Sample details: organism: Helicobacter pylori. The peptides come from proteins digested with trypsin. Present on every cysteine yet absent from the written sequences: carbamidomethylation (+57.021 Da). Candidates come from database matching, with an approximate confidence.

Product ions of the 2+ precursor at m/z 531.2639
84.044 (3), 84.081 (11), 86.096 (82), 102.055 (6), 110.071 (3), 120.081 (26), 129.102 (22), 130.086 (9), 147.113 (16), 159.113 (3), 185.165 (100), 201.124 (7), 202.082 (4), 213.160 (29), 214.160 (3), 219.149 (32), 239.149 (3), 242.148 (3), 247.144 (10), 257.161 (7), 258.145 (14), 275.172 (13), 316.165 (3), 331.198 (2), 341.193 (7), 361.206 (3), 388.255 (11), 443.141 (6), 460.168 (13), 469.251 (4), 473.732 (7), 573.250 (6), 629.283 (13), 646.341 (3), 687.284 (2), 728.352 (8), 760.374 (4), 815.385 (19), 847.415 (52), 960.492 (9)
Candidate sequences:
1. VFSVCGAHGK (confidence 99%)
PTMs: only the fixed ones | Chemical formula: C46H72N14O13S | Cleavages seen: 6 of 9 | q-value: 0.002 | Protein: UDP-N-acetylmuramate--L-alanine ligase (murC, O25340) | Position in protein: 116-125 | Residues the ladder does not order: V1-F2, G6-A7, H8-G9
Marked peaks: 84.081: Imm-K-NH3, 110.071: Imm-H, 120.081: Imm-F, 129.102: y1-H2O+, 130.086: y1-NH3+, 147.113: y1+, 219.149: a2+, 247.144: b2+, 316.165: b3-H2O+, 341.193: y3+, 469.251: y5+, 629.283: y6+, 728.352: y7+, 815.385: y8+